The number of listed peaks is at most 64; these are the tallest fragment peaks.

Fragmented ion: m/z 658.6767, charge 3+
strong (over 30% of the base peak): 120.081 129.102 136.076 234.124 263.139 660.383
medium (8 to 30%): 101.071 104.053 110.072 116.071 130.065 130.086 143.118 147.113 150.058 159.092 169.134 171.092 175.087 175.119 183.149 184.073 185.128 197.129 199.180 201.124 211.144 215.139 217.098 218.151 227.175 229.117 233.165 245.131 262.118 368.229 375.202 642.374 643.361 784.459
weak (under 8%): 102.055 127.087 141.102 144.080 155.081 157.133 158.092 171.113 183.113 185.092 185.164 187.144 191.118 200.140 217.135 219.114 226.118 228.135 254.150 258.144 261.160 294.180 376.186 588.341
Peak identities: y1 +K 147.113, y2 +A 218.151, y6 588.341, y8 +PV 784.459, b2 +NF 262.118, b3 +L 375.202, y1-H2O 129.102, y1-NH3 130.086, y2-H2O 200.140, y2-NH3 201.124, a2 234.124, internal LFD 376.186, imm(M) 104.053, imm(H) 110.072, imm(F) 120.081
Peptide call: NFLLFDMATHPVVE(me)GAAK
Confidence: less likely, 35%
Competing matches: other - more likely than not, 65%
Precursor neutral mass: 1973.008 Da

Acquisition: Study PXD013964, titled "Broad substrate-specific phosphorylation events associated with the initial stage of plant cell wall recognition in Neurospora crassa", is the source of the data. Organism: Neurospora crassa. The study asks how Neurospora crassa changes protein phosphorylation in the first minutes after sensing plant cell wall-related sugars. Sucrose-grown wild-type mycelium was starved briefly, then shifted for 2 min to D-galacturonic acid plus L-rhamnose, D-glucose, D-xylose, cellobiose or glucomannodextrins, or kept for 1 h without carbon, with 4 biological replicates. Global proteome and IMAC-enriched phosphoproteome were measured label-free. Experimental condition: strain: FGSC 2489; genotype: wild type; medium: Vogel's salts, pre-grown on 2% sucrose; treatment: glucomannodextrins; dose: 2 mM; time: 2 minute. Enzymatic digestion was performed using trypsin. Mass spectrometer: Q Exactive.